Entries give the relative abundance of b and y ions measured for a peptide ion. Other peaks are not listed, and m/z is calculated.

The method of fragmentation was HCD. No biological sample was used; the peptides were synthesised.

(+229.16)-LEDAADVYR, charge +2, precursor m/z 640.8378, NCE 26
* (844.425,1.00) b6
* (437.251,0.90) y3
* (587.324,0.55) b3
* (694.352,0.55) y6
* (175.119,0.28) y1
* (943.493,0.25) b7
* (1106.557,0.18) b8
* (938.421,0.15) y8
* (343.254,0.13) b1
* (809.379,0.11) y7
* (472.297,0.10) b2
* (729.398,0.07) b5
* (658.361,0.06) b4
* (338.182,0.03) y2
* (623.315,0.03) y5

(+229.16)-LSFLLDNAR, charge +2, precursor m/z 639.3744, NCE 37
* (360.199,1.00) y3
* (175.119,0.36) y1
* (690.439,0.34) b4
* (918.550,0.32) b6
* (577.355,0.31) b3
* (343.254,0.29) b1
* (935.495,0.26) y8
* (430.286,0.20) b2
* (803.523,0.10) b5
* (246.156,0.07) y2
* (1032.593,0.07) b7
* (475.226,0.06) y4
* (701.394,0.06) y6
* (848.462,0.06) y7
* (1103.630,0.06) b8
* (588.310,0.05) y5

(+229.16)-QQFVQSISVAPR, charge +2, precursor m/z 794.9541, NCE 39
* (358.229,1.00) b1
* (486.287,0.80) b2
* (633.356,0.75) b3
* (732.424,0.65) b4
* (272.172,0.50) y2
* (860.483,0.36) b5
* (175.119,0.30) y1
* (343.209,0.27) y3
* (947.515,0.26) b6
* (857.484,0.25) y8
* (1103.621,0.24) y10
* (956.552,0.23) y9
* (729.425,0.22) y7
* (1231.679,0.22) y11
* (529.309,0.20) y5
* (442.277,0.14) y4
* (642.393,0.11) y6
* (1147.631,0.11) b8
* (1060.599,0.09) b7
* (1414.789,0.05) b11
* (1246.699,0.02) b9
* (1317.736,0.02) b10

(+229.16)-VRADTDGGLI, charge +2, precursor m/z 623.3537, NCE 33
* (444.243,1.00) b6²⁺
* (557.806,0.81) b9²⁺
* (501.264,0.41) b8²⁺
* (1001.521,0.16) b8
* (132.102,0.11) y1
* (245.186,0.09) y2
* (1114.605,0.08) b9
* (472.754,0.06) b7²⁺
* (671.404,0.04) b4
* (887.478,0.04) b6
* (386.729,0.03) b5²⁺
* (329.239,0.02) b1
* (944.500,0.02) b7
* (485.340,0.01) b2
* (575.304,0.01) y6
* (917.469,0.01) y9

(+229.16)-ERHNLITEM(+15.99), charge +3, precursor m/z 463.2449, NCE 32
* (440.254,1.00) b5²⁺
* (496.796,0.80) b6²⁺
* (166.053,0.64) y1
* (611.841,0.49) b8²⁺
* (547.319,0.46) b7²⁺
* (383.712,0.34) b4²⁺
* (879.500,0.07) b5
* (359.213,0.05) b1
* (515.314,0.05) b2
* (766.416,0.04) b4
* (258.161,0.03) b2²⁺
* (326.690,0.03) b3²⁺
* (992.584,0.03) b6
* (295.096,0.02) y2
* (396.144,0.02) y3
* (652.373,0.01) b3